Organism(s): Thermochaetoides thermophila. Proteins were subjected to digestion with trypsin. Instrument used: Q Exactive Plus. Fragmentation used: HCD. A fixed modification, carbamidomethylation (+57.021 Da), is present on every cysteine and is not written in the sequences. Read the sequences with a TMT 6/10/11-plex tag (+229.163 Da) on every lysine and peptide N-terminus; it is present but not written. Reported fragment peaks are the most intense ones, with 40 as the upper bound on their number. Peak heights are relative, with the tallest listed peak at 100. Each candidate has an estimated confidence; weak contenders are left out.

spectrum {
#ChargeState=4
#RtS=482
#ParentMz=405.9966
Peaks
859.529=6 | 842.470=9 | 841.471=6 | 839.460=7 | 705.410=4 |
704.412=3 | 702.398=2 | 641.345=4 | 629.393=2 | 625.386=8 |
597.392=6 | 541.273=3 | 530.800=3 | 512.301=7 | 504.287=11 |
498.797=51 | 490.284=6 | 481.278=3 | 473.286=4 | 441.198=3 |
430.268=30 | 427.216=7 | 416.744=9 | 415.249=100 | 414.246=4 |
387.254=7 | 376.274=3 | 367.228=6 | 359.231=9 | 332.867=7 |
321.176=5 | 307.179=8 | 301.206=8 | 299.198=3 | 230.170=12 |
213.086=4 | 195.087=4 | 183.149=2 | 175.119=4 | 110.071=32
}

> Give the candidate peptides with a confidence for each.
ANPIHGGVNKR, 0.99

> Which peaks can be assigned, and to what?
immonium H 110.071 | y1 175.119 | internal HG 195.087 | whole tag 230.170 | b1 301.206 | y7 3+ 332.867 | a2 387.254 | b2 415.249 | y6 2+ 430.268 | y7-NH3 2+ 490.284 | y7 2+ 498.797 | b3 512.301 | a4 597.392 | b4 625.386 | y3-NH3 629.393 | y6 859.529

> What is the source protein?
Glycylpeptide N-tetradecanoyltransferase (CTHT_0018070, G0S2Q3, Chaetomium thermophilum), residues 552 to 562.

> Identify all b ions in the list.
b1, b2, b3 and b4.

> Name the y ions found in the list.
y1, y6 and y7.